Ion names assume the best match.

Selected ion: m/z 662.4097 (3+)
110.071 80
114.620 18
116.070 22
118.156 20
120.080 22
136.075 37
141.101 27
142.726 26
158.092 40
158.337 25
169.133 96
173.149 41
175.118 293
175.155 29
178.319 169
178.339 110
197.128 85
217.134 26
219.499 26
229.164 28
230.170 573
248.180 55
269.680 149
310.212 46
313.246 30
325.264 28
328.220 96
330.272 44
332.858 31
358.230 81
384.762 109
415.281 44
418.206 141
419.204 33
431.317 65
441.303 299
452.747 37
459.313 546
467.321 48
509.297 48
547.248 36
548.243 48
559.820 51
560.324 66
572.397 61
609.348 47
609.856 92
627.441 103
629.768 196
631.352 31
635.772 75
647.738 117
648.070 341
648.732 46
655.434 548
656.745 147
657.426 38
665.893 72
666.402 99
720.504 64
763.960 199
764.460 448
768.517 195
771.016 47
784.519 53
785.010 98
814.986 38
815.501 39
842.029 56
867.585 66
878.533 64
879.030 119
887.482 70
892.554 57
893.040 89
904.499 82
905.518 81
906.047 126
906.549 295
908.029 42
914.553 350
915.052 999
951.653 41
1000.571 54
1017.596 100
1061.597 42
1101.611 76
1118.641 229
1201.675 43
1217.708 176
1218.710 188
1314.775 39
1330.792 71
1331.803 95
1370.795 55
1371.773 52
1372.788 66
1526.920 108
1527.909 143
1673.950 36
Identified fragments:
- y1, 175.118
- y3, 418.206
- y4, 547.248
- y5, 904.499
- y6, 1017.596
- y6(2+), 509.297
- y7, 1118.641
- y7(2+), 559.820
- y8, 1217.708
- y8(2+), 609.348
- y9, 1330.792
- y9(2+), 665.893
- y11, 1526.920
- y11(2+), 763.960
- b2, 459.313
- b4, 655.434
- b4(2+), 328.220
- b5, 768.517
- b5(2+), 384.762
- b6, 867.585
- b10(2+), 784.519
- b12(2+), 906.047
- y1-NH3, 158.092
- y5-NH3, 887.482
- y6-NH3, 1000.571
- y7-NH3, 1101.611
- b2-H2O, 441.303
- b3-H2O(2+), 269.680
- a1, 330.272
- a2, 431.317
- a4, 627.441
- parent-NH3(3+), 656.745
- internal PVI, 310.212
- internal TLK(tmt), 572.397
- cleaved tag, 230.170
- y7(2+) isotope, 560.324
- y8 isotope, 1218.710
- y9 isotope, 1331.803
Best hit: K(tmt)TPVIVTLK(tmt)ENER
Reliability: strong
Runners-up: none
Formula: C83[13C]8H159N21[15N]2O25 | Monoisotopic mass: 1984.2087 Da | Explained intensity: 49% | Bond coverage: 9 of 12 | Neutral mass: 1984.207 Da

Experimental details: Organism(s): Homo sapiens. Sample details: material: cultured cells. Enzyme: trypsin. MS/MS on Orbitrap Fusion Lumos, fragmentation by HCD.